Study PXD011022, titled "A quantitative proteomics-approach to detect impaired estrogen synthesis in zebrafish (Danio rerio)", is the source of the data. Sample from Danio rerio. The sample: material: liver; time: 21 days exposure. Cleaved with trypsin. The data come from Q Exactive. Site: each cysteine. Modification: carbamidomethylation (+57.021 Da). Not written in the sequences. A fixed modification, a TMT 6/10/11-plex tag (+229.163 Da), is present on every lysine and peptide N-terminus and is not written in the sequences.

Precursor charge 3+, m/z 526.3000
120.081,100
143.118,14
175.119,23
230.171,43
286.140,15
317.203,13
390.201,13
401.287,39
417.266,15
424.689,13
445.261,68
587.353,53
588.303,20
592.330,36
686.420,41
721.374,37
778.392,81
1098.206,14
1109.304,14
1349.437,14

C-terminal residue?
Arginine, i.e. R.

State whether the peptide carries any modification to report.
No reportable modification.

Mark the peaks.
y1 +R 175.119
y3 +LI 401.287
y5 +AD 587.353
y6 +V 686.420
b1 +S 317.203
b2 +Q 445.261
b3 +F 592.330
b4 +E 721.374
b5 +G 778.392
a2 417.266
internal VAD 286.140
Imm-F 120.081
cleaved tag 230.171

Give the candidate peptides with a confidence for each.
SQFEGIVADLIR
P(correct): 0.99
Next best: n/a

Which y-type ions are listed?
y1, y3, y5 and y6.

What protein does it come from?
Stress-70 protein, mitochondrial (hspa9, Q5XJ12), residues 352 to 363.